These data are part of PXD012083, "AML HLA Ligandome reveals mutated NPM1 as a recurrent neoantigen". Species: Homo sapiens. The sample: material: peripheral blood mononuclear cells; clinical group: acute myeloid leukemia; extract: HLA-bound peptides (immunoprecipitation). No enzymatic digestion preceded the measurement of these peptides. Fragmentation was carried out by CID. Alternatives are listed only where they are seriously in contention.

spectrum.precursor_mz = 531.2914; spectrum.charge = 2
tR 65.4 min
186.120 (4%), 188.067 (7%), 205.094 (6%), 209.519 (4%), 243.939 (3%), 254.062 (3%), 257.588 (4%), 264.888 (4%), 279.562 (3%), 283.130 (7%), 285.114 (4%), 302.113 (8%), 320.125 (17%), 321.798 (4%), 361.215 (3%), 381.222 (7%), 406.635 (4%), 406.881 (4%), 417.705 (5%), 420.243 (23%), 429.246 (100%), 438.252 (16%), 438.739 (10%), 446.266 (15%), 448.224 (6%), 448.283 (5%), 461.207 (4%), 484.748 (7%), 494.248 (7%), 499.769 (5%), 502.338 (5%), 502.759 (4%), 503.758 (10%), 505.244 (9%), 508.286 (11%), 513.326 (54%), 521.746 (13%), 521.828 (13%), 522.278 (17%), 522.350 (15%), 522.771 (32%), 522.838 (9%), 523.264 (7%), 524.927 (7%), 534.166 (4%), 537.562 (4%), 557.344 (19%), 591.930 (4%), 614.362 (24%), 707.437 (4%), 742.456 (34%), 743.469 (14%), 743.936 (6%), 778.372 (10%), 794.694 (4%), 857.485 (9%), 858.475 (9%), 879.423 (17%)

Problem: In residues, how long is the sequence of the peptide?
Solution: Number of residues: 9.

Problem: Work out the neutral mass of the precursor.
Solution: 1060.568 Da, obtained as 2 × (m/z − 1.00728).

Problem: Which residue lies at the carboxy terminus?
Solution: That is tryptophan (W).

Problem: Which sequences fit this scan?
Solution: RVTSLGKDW (prob. 0.99)

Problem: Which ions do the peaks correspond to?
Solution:
- 205.094: y1
- 302.113: y2-H2O
- 320.125: y2
- 420.243: b8-H2O^2
- 429.246: b8^2
- 448.224: y3
- 505.244: y4
- 522.278: prec-H2O^2
- 522.771: prec-NH3^2
- 557.344: b5
- 614.362: b6
- 742.456: b7
- 857.485: b8

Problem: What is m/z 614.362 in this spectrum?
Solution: Ion b6 is the peak at m/z 614.362: the first 6 residues (RVTSLG), charge 1+.

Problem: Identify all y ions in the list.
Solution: y1, y2, y3 and y4.